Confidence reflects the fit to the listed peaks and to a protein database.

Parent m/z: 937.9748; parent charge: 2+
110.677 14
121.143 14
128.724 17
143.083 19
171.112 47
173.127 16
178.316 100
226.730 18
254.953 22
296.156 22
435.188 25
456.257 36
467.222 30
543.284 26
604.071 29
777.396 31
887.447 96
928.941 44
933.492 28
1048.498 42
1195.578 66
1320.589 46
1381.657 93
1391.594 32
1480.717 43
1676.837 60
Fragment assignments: 456.257 = y4 | 543.284 = y5 | 777.396 = y7 | 933.492 = y9 | 1048.498 = y10 | 1195.578 = y11 | 1381.657 = y12 | 1480.717 = y13 | 1676.837 = y15 | 887.447 = y16(2+) | 296.156 = b3 | 171.112 = a2
Peptide: TPPVVWFDGVAYSPPSR
Probability correct: 99%
Modified residues: none
Precursor error: -0.7 ppm
Matched intensity: 58%
Bond coverage: 11 of 16
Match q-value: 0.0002
From protein: Uncharacterized protein (AAT19DRAFT_13665, A0A2T0AC63)
Order taken from the database: G9-V10, A11-Y12, P14-R17

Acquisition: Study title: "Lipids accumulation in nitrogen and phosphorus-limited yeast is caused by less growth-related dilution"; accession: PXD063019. The study's record names Yarrowia lipolytica and Rhodotorula toruloides. Recorded for this sample: strain: IFO0880; material: cells; method: label-free data-dependent acquisition, Orbitrap Fusion Lumos. Protein digestion was performed with trypsin. Fragmented using HCD.